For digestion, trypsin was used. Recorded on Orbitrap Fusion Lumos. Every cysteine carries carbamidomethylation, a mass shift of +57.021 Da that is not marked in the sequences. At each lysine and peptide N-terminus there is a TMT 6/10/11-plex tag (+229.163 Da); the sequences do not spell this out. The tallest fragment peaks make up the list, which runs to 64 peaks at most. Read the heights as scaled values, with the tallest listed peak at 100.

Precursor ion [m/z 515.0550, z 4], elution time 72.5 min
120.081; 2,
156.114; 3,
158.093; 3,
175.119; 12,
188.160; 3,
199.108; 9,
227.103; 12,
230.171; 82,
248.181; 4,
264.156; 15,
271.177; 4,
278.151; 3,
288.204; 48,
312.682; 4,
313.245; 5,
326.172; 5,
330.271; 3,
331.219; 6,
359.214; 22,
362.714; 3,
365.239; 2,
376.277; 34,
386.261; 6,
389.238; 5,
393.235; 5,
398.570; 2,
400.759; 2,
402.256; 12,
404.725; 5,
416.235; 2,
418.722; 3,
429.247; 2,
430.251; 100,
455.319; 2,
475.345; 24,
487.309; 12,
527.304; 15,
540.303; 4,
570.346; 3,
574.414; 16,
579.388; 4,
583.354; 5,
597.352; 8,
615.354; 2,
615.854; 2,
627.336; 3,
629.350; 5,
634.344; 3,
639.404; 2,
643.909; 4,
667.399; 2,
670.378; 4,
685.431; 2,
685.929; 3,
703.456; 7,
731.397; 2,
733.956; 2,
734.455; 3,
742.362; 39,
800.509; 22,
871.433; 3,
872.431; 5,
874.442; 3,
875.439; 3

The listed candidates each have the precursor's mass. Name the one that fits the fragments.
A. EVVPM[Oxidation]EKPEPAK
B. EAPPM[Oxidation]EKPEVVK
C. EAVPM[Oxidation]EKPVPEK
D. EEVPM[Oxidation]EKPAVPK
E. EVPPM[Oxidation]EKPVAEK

B

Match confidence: 99%
Peak annotations: y1 (376.277) | y2 (475.345) | y3 (574.414) | y4 (703.456) | y5 (800.509) | y5 2+ (400.759) | y6 2+ (579.388) | y7 2+ (643.909) | b1 (359.214) | b2 (430.251) | b3 (527.304) | b7 2+ (629.350) | a1 (331.219) | a2 (402.256) | internal PE-CO (199.108) | internal PE (227.103) | internal PEV (326.172) | internal KP (455.319) | internal EK (487.309) | internal M[Oxidation]EK (634.344) | internal PM[Oxidation]EK (731.397) | cleaved tag (230.171)